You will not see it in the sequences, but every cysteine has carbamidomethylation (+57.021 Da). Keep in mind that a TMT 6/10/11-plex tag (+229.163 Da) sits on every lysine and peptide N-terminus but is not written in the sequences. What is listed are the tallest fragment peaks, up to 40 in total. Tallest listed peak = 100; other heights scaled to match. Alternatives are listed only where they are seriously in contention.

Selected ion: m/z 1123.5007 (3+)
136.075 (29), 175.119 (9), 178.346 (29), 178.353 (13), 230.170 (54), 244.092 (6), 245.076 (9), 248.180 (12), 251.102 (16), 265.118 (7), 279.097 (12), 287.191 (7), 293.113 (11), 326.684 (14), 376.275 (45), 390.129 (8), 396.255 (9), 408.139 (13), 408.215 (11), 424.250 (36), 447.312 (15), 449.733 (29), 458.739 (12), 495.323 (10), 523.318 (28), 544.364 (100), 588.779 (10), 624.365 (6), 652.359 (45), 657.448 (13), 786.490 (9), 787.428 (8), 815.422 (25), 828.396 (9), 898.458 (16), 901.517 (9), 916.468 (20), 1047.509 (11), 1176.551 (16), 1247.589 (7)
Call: GHVEYTMEANEDYEDYEYDELPAK
Conf.: probable
Formula: C143[13C]8H216N30[15N]2O53S
Monoisotopic mass: 3367.5120 Da
Error: -9.4 ppm
Intensity explained: 91%
Fragment ions:
* 544.364 = y_3
* 230.170 = tag ion
* 652.359 = b_4
* 376.275 = y_1
* 424.250 = b_2
* 136.075 = imm(Y)
* 449.733 = b_6-H2O²⁺
* 523.318 = b_3
* 815.422 = b_5
* 916.468 = b_6
* 898.458 = b_6-H2O
* 1176.551 = b_8
* 251.102 = int(DY-CO)
* 447.312 = y_2
* 326.684 = b_4²⁺
* 657.448 = y_4
* 408.139 = int(EDY)
* 458.739 = b_6²⁺
* 279.097 = int(DY)
* 408.215 = b_5²⁺
* 1047.509 = b_7
* 293.113 = int(EY)
* 588.779 = b_8²⁺
* 495.323 = a_3
* 396.255 = a_2
* 786.490 = y_5
* 245.076 = int(ED)
* 901.517 = y_6
* 787.428 = a_5
* 390.129 = int(EDY-H2O)
* 265.118 = int(YT)
* 1247.589 = b_9
* 287.191 = b_1
* 244.092 = int(NE)
* 624.365 = a_4

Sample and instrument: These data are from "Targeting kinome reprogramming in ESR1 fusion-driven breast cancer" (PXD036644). Species listed for the study: Homo sapiens and Mus musculus. The digest was prepared with trypsin. The instrument in this experiment was LTQ Orbitrap; ions were fragmented by HCD.